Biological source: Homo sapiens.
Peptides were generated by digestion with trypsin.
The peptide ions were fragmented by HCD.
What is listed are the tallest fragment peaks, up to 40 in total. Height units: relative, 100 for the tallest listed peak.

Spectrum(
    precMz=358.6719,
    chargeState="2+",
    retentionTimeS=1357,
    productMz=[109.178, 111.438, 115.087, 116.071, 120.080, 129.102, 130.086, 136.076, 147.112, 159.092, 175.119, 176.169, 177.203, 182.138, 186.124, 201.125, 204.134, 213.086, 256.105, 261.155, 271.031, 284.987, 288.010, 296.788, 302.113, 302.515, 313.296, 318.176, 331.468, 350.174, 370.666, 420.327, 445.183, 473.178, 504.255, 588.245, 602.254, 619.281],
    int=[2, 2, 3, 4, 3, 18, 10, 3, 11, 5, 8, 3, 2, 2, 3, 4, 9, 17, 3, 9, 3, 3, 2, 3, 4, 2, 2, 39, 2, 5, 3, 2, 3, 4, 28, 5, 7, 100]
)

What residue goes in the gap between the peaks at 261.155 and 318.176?
The residue matching the gap of 57.021 is glycine (G), residue mass 57.021.

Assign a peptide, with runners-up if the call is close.
PN(+0.98)WGGGK 99%

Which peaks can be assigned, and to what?
619.281 = y6+, 318.176 = y4+, 504.255 = y5+, 129.102 = y1-H2O+, 213.086 = b2+, 147.112 = y1+, 130.086 = y1-NH3+, 261.155 = y3+, 204.134 = y2+, 602.254 = y6-NH3+, 159.092 = imm W, 302.113 = int(N(+0.98)W), 186.124 = y2-H2O+

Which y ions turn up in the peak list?
y1, y2, y3, y4, y5 and y6.

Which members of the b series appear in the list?
b2.

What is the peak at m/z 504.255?
m/z 504.255 is labelled y5+, which refers to the last 5 residues (WGGGK), charge 1+.

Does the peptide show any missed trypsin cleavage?
No site was missed.